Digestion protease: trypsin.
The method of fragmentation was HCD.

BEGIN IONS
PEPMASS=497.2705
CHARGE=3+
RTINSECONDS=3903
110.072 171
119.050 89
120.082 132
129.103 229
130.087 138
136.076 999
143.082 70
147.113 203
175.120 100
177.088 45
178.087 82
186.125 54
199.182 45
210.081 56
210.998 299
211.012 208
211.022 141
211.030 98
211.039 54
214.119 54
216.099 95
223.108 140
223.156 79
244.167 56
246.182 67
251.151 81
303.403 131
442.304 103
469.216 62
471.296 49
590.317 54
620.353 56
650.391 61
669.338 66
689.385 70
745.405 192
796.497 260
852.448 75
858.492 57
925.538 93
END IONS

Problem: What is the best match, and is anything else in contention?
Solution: YSTNVEPKEPVVK
ID confidence: high

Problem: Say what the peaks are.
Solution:
- 129.103: y1-H2O+
- 130.087: y1-NH3+
- 136.076: immonium Y
- 147.113: y1+
- 186.125: int(NV-CO)
- 214.119: int(NV)
- 216.099: int(TN)
- 223.108: a2+
- 246.182: y2+
- 442.304: y4+
- 620.353: y11++
- 650.391: int(PKEPVV)
- 745.405: precursor++
- 796.497: y7+
- 925.538: y8+

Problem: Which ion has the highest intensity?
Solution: The signal at m/z 136.076 corresponds to immonium Y, namely the immonium ion of tyrosine.

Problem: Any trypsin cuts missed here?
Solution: The missed-cleavage count is 1, with no cut after K8.

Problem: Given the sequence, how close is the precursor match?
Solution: Computed m/z 497.2681, giving +4.9 ppm error.